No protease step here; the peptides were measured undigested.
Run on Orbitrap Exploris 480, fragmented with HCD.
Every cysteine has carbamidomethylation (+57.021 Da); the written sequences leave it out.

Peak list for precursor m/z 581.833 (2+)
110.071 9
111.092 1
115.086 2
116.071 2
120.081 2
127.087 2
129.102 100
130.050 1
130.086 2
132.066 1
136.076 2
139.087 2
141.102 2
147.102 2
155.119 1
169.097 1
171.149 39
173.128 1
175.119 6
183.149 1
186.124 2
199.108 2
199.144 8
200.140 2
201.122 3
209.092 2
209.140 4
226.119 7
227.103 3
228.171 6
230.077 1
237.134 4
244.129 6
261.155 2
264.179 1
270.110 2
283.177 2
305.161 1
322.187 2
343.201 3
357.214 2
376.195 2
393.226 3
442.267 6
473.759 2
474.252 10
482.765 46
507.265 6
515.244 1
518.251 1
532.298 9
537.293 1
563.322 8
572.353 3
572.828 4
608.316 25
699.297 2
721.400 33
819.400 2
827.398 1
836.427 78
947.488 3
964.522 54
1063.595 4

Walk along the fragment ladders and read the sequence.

A precursor at m/z 581.833 with charge 2+ means a neutral mass of 1161.651 Da.

y series, C-terminal residue first, counted from water plus a proton (19.018):
y1 175.119: +156.101 = R
y2 322.187: +147.068 = F
y3 393.226: +71.039 = A
y4 507.265: +114.039 = N
y5 608.316: +101.051 = T
y6 721.400: +113.084 = L/I
y7 836.427: +115.027 = D
y8 964.522: +128.095 = K
y9 1063.595: +99.073 = V
Final y -> MH+: 99.06 = V

b ladder from the N-terminus, baseline proton = 1.007:
b2 199.144: +198.137 = a mass that would fit V + V
b4 442.267: +243.123 = a gap that fits D + K, or R + S (order open)

The matching peptide is VVKDITNAFR; 1161.651 Da is its calculated mass. The masses do not tell L from I, so that choice is not read from the ladders.

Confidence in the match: high, 99%
Peak assignments: [(120.081, "immonium F"), (171.149, "a2"), (175.119, "y1"), (199.144, "b2"), (228.171, "internal VK"), (244.129, "internal KD"), (305.161, "y2-NH3"), (322.187, "y2"), (357.214, "internal KDI"), (376.195, "y3-NH3"), (393.226, "y3"), (442.267, "b4"), (473.759, "y8-H2O 2+"), (474.252, "y8-NH3 2+"), (482.765, "y8 2+"), (507.265, "y4"), (532.298, "y9 2+"), (572.828, "precursor-H2O 2+"), (608.316, "y5"), (721.400, "y6"), (819.400, "y7-NH3"), (836.427, "y7"), (947.488, "y8-NH3"), (964.522, "y8"), (1063.595, "y9")]